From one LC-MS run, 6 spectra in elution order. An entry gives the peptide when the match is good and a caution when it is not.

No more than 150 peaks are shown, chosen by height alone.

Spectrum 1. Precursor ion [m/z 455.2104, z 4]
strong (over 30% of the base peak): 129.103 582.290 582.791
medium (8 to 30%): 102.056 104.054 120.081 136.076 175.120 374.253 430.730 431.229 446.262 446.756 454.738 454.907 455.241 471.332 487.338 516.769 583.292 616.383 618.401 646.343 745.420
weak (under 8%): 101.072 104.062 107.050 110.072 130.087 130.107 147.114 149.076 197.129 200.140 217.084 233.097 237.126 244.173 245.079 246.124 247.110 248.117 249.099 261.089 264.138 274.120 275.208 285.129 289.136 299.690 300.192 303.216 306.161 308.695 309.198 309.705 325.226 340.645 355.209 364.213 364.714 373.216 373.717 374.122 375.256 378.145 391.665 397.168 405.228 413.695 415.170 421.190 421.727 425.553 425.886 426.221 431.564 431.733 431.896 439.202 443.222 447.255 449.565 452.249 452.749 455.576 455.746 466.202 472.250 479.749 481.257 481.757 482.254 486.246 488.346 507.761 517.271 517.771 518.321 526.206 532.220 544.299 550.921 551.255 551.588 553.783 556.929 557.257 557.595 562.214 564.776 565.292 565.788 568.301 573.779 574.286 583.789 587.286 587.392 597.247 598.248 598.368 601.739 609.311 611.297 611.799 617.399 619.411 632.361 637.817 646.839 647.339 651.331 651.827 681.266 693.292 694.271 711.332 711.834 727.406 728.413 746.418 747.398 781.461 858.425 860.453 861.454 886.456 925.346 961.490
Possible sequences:
  MQHEAN[-17.0265]YTDEELAKR | leaning
Assigned peaks: 104.054 = M immonium, 487.338 = y4+, 136.076 = Y immonium, 102.056 = E immonium, 374.253 = y3+, 175.120 = y1+, 430.730 = y7++, 616.383 = y5+, 745.420 = y6+, 481.257 = y8++, 860.453 = y7+, 110.072 = H immonium, 364.213 = y6-H2O++, 373.216 = y6++, 299.690 = y5-H2O++, 488.346 = y4+ isotope, 303.216 = y2+, 746.418 = y6+ isotope, 597.247 = b5+, 244.173 = y4++, 397.168 = b3+, 481.757 = y8++ isotope, 694.271 = b6+, 861.454 = y7+ isotope, 553.783 = y9-H2O++, 101.072 = Q immonium, 308.695 = y5++, 611.297 = y10++, 711.332 = y12++, 374.122 = int DEE, 611.799 = y10++ isotope, 482.254 = y8++ 2nd isotope, 375.256 = y3+ isotope, 373.717 = y6++ isotope, 364.714 = y6-H2O++ isotope, 598.368 = y5-H2O+, 300.192 = y5-H2O++ isotope, 309.198 = y5++ isotope, 472.250 = y8-H2O++, 598.248 = b5+ isotope, 711.834 = y12++ isotope, 421.727 = y7-H2O++

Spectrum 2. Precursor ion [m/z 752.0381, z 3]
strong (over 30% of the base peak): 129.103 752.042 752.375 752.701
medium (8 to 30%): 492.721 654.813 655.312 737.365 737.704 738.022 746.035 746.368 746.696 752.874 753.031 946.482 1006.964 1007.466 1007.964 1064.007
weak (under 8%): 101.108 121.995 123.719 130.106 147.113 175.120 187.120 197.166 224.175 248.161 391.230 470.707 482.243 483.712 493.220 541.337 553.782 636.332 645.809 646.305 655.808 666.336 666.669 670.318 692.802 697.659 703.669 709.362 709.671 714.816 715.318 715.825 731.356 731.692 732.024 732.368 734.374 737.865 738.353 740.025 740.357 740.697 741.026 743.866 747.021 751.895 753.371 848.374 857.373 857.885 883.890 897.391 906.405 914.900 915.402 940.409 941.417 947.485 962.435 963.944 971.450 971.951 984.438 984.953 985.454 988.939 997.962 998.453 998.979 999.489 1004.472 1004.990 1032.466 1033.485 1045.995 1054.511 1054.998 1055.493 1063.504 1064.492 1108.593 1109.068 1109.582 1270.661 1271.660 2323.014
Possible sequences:
  KLALDVADNKSDPGEATTAATK plus a calcium ion in place of two protons (+37.947 Da), site not determined | tentative
Assigned peaks: 129.103 = y1-H2O+, 746.368 = precursor-NH3+++, 746.696 = precursor-NH3+++ isotope, 1007.466 = y20++ isotope, 492.721 = y10++, 1006.964 = y20++, 746.035 = precursor-H2O+++, 1007.964 = y20++ 2nd isotope, 1064.007 = y21++ isotope, 1063.504 = y21++, 1054.998 = y21-NH3++, 915.402 = y18++ isotope, 1270.661 = b12+, 493.220 = y10++ isotope, 997.962 = y20-H2O++, 971.951 = y19++ isotope, 1055.493 = y21-NH3++ isotope, 147.113 = y1+, 1054.511 = b21++, 984.438 = y10+, 1045.995 = b21-NH3++, 1271.660 = b12+ isotope, 714.816 = y14++, 130.106 = y1-H2O+ isotope, 101.108 = a1+, 914.900 = y18++, 483.712 = y10-H2O++, 715.318 = y14++ isotope, 541.337 = b5+, 248.161 = y2+, 857.373 = y17++, 971.450 = y19++, 715.825 = y14++ 2nd isotope, 906.405 = y18-NH3++, 224.175 = b2-H2O+, 848.374 = y17-H2O++, 962.435 = y19-H2O++

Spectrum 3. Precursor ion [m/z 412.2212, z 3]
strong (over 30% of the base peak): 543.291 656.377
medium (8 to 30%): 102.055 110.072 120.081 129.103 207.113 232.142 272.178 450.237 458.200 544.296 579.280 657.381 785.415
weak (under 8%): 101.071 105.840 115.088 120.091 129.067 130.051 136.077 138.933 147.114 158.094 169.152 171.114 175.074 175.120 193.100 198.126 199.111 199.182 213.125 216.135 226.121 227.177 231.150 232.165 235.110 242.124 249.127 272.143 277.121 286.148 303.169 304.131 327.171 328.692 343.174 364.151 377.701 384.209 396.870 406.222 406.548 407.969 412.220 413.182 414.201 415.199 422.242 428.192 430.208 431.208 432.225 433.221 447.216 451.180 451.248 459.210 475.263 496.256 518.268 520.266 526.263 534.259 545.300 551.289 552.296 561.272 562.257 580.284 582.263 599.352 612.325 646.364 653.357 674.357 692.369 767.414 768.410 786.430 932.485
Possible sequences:
  KSSFELLSE[-18.0106]GR | tentative
  KSSFELLS[-18.0106]EGR | doubtful
Assigned peaks, assuming the first: 543.291 = y5+, 656.377 = y6+, 102.055 = E immonium, 544.296 = y5+ isotope, 120.081 = F immonium, 579.280 = b5+, 232.142 = y2+, 450.237 = b4+, 657.381 = y6+ isotope, 785.415 = y7+, 207.113 = int SF-CO, 767.414 = y7-H2O+, 562.257 = b5-NH3+, 199.182 = int LL-CO, 561.272 = b5-H2O+, 432.225 = b4-H2O+, 175.120 = y1+, 328.692 = y6++, 277.121 = int FE, 580.284 = b5+ isotope, 430.208 = y4+, 235.110 = int SF, 551.289 = a5+, 526.263 = y5-NH3+, 412.220 = precursor+++, 198.126 = b2-H2O+, 406.222 = precursor-H2O+++, 545.300 = y5+ 2nd isotope, 692.369 = b6+, 932.485 = y8+, 158.094 = y1-NH3+, 343.174 = y3+, 227.177 = int LL, 303.169 = b3+, 364.151 = int SFE, 384.209 = y7-H2O++, 406.548 = precursor-NH3+++, 422.242 = a4+, 216.135 = b2+, 674.357 = b6-H2O+, 199.111 = b2-NH3+, 552.296 = a5+ isotope, 431.208 = y4+ isotope, 768.410 = y7-H2O+ isotope, 175.074 = int SS

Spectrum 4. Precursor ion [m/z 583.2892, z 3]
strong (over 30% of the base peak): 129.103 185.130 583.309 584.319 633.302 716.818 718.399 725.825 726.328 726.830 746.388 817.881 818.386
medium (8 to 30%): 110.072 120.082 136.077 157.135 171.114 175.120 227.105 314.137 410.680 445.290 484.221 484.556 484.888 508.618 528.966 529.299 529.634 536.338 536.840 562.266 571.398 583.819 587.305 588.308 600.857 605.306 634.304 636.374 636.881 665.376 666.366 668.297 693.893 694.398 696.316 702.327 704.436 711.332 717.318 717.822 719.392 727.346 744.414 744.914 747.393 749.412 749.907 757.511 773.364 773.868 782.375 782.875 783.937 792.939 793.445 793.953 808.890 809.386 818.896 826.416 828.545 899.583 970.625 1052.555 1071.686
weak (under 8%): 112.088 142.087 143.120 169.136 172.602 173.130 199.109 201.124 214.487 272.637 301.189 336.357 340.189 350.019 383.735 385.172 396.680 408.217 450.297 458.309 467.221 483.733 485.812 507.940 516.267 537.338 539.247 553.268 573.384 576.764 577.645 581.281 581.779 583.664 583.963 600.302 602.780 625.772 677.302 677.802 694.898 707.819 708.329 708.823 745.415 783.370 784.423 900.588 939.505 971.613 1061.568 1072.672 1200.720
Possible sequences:
  IAIPSNGELLDAHFGR with a calcium ion in place of two protons (+37.947 Da); the site is not settled | fairly confident
Assigned peaks: 725.825 = y13++, 726.328 = y13++ isotope, 185.130 = b2+, 818.386 = y15++ isotope, 716.818 = y13-H2O++, 817.881 = y15++, 726.830 = y13++ 2nd isotope, 587.305 = y5+, 157.135 = a2+, 717.318 = y13-H2O++ isotope, 782.375 = y14++, 782.875 = y14++ isotope, 702.327 = y6+, 809.386 = y15-NH3++, 717.822 = y13-H2O++ 2nd isotope, 484.556 = y13+++ isotope, 110.072 = H immonium, 175.120 = y1+, 484.221 = y13+++, 484.888 = y13+++ 2nd isotope, 668.297 = y12-H2O++, 808.890 = y15-H2O++, 773.364 = y14-H2O++, 588.308 = y5+ isotope, 120.082 = F immonium, 773.868 = y14-H2O++ isotope, 677.302 = y12++, 576.764 = y10++, 783.370 = y14++ 2nd isotope, 516.267 = y4+, 408.217 = y7++, 539.247 = y9-H2O++, 677.802 = y12++ isotope, 112.088 = R-NH3 immonium

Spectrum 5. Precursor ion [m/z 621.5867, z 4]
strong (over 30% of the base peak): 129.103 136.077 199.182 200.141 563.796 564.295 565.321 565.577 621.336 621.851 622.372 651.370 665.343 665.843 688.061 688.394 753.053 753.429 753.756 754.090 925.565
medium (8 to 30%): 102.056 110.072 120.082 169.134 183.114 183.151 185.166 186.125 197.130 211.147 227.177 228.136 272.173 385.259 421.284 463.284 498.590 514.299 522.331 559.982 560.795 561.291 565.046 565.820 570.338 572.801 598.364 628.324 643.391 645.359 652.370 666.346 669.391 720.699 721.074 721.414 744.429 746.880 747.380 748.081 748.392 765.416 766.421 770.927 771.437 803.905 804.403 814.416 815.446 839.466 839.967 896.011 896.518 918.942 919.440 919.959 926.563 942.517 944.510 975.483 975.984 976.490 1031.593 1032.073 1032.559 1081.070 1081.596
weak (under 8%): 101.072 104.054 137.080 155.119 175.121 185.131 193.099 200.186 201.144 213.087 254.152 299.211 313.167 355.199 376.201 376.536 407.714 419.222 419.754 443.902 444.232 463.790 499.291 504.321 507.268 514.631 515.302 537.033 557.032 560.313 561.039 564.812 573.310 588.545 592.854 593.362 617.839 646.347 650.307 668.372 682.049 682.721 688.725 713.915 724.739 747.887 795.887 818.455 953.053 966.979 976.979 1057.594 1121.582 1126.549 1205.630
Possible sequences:
  LLPPIITENYGQW[+15.9949]KYHEIPR | fairly confident
Assigned peaks: 136.077 = Y immonium, 199.182 = a2+, 563.796 = y8-H2O++, 651.370 = y5+, 665.343 = y10++, 564.295 = y8-H2O++ isotope, 753.053 = y18+++, 665.843 = y10++ isotope, 814.416 = y6+, 975.984 = y15++ isotope, 919.440 = y14++ isotope, 565.046 = y18++++, 272.173 = y2+, 975.483 = y15++, 421.284 = b4+, 628.324 = y9-NH3++, 227.177 = b2+, 976.490 = y15++ 2nd isotope, 652.370 = y5+ isotope, 804.403 = y12++ isotope, 514.299 = y4+, 918.942 = y14++, 803.905 = y12++, 746.880 = y11++, 666.346 = y10++ 2nd isotope, 572.801 = y8++, 110.072 = H immonium, 720.699 = y17+++, 522.331 = int PPIIT, 102.056 = E immonium, 942.517 = y7+, 385.259 = y3+, 175.121 = y1+, 137.080 = Y immonium isotope, 443.902 = y10+++, 444.232 = y10+++ isotope, 966.979 = y15-NH3++, 101.072 = Q immonium, 200.186 = a2+ isotope, 407.714 = y6++, 515.302 = y4+ isotope

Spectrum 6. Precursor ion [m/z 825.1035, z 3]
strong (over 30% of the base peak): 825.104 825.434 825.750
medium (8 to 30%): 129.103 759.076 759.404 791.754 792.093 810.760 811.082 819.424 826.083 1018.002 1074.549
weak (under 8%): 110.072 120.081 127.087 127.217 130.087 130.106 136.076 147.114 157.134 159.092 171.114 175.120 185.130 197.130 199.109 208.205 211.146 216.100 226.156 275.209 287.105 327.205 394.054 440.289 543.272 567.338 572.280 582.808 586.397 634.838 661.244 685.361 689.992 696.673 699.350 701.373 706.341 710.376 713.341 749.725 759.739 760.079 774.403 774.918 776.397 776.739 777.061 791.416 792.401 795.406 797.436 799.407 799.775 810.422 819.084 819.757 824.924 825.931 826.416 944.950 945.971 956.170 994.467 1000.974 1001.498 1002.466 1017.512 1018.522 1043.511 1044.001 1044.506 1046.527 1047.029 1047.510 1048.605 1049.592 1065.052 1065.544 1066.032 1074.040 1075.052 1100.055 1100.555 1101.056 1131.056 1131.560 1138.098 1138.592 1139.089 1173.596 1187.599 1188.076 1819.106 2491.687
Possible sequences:
  TPKLDELEHGPWPSFVTEIKK and a sodium ion in place of a proton (+21.982 Da), position not fixed by the fragments | fairly confident
Assigned peaks: 825.434 = precursor+++ isotope, 825.104 = precursor+++, 129.103 = y1-H2O+, 791.754 = y20+++ isotope, 819.424 = b7+, 792.093 = y20+++ 2nd isotope, 1074.549 = y18++ isotope, 1043.511 = b18++, 1075.052 = y18++ 2nd isotope, 791.416 = y20+++, 1074.040 = y18++, 1048.605 = y9+, 171.114 = a2+, 1017.512 = y17++, 1138.592 = y19++ isotope, 1100.555 = b19++ isotope, 147.114 = y1+, 110.072 = H immonium, 1138.098 = y19++, 1100.055 = b19++, 1139.089 = y19++ 2nd isotope, 199.109 = b2+, 275.209 = y2+, 1065.544 = y18-H2O++ isotope, 120.081 = F immonium, 1101.056 = b19++ 2nd isotope, 1065.052 = y18-H2O++, 713.341 = b12++, 440.289 = b4+, 819.084 = precursor-H2O+++, 130.087 = y1-NH3+, 327.205 = b3+, 159.092 = W immonium, 130.106 = y1-H2O+ isotope, 706.341 = b6+, 543.272 = b9++

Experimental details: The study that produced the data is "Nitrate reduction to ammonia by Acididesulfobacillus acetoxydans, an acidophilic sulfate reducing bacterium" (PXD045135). Species sampled: Acididesulfobacillus acetoxydans. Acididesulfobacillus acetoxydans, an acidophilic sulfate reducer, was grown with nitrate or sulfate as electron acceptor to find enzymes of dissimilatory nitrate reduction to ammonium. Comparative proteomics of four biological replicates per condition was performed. Sample conditions: strain: DSM 29876; material: cells; medium: anoxic basal medium with glycerol and yeast extract; time: mid-exponential phase; treatment: sulfate as electron acceptor (20 mM sulfate). The protease here was trypsin. These are HCD spectra acquired on Orbitrap Exploris 480.